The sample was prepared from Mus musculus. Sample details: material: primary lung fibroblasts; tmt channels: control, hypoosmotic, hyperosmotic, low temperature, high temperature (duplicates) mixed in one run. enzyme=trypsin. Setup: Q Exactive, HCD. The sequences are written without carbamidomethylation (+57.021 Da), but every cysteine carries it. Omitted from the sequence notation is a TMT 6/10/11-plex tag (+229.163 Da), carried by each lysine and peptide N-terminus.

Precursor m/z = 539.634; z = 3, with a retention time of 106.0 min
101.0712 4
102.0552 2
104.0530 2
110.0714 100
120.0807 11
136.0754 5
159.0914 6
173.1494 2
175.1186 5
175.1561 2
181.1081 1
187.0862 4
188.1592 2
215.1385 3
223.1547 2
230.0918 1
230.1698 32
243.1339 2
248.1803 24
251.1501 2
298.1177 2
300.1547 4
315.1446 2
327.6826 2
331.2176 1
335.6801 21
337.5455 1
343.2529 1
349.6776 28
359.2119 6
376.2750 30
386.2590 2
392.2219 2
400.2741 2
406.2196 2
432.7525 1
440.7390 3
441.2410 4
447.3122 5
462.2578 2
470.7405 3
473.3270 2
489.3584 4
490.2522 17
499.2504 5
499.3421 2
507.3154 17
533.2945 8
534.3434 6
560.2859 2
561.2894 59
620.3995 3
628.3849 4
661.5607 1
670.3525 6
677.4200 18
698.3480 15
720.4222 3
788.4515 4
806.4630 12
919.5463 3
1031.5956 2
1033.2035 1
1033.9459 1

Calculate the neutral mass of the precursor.
Take the m/z, subtract 1.00728, multiply what remains by 3, and you get 1615.880 Da.

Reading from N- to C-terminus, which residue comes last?
Lysine, written K.

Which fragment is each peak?
376.2750  y1 +K
507.3154  y2 +M
620.3995  y3 +L
677.4200  y4 +G
806.4630  y5 +E
919.5463  y6 +L
359.2119  b1 +E
490.2522  b2 +M
561.2894  b3 +A
698.3480  b4 +H
349.6776  b4^2+
406.2196  b5^2+ +L
470.7405  b6^2+ +E
499.2504  b7^2+ +G
788.4515  y5-H2O
331.2176  a1
462.2578  a2
533.2945  a3
670.3525  a4
215.1385  LE-CO internal
223.1547  HL-CO internal
243.1339  LE internal
251.1501  HL internal
300.1547  LEG internal
102.0552  Imm-E
104.0530  Imm-M
110.0714  Imm-H
230.1698  intact tag

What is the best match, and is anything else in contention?
#1 EMAHLEGLMK: very high